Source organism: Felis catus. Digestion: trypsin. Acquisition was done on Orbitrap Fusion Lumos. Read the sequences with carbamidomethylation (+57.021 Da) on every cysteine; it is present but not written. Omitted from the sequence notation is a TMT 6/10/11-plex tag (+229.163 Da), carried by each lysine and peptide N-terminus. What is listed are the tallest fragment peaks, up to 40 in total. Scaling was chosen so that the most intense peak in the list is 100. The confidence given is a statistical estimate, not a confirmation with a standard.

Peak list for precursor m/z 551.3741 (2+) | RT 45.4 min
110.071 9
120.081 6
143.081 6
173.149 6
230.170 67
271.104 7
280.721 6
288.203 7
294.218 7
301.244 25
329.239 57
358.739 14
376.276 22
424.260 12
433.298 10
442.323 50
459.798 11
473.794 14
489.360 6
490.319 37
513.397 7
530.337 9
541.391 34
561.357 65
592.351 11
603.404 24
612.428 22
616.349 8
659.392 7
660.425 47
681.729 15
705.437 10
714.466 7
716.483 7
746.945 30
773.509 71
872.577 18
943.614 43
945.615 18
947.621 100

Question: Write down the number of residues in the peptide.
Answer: Number of residues: 7.

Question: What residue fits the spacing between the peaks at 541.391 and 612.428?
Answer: Gap 71.037: alanine (A), residue mass 71.037.

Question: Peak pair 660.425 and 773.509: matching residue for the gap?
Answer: That is a gap of 113.084, so it matches leucine or isoleucine (L/I) (residue mass 113.084).

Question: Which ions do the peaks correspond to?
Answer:
tag ion: 230.170
a1: 301.244
b1: 329.239
y1: 376.276
y2: 433.298
b2: 442.323
y3: 490.319
a3: 513.397
b3: 541.391
y4: 561.357
b4: 612.428
y5: 660.425
y6: 773.509

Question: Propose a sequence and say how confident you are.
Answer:
* VLVAGGK (confident, 99%)

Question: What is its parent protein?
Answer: Alanine--glyoxylate aminotransferase (AGXT, P41689), residues 59 to 65.